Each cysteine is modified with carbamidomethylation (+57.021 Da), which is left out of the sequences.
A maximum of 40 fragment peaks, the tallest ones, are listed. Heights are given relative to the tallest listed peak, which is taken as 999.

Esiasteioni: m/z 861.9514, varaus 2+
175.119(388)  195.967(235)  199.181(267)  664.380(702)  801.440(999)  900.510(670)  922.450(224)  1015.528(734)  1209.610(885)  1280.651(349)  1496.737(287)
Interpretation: LLSEAGHDVHGVVAYR [secure, 99%]
Modifications: none
Calculated mass: 1721.8849 Da
Error: +1.9 ppm
Share of listed intensity explained: 96%
Measured neutral mass: 1721.888 Da
Residues the ladder does not order: S3-E4, G6-H7, G11-Y15
Matched peaks: y7 = 801.440, y11 = 1209.610, y9 = 1015.528, y6 = 664.380, y8 = 900.510, y1 = 175.119, y12 = 1280.651, y14 = 1496.737, a2 = 199.181, b9 = 922.450

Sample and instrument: This one is from Microbacterium sp. The sample: strain: HG3. Proteins were proteolysed with trypsin. Tandem mass spectra were obtained on Q Exactive HF.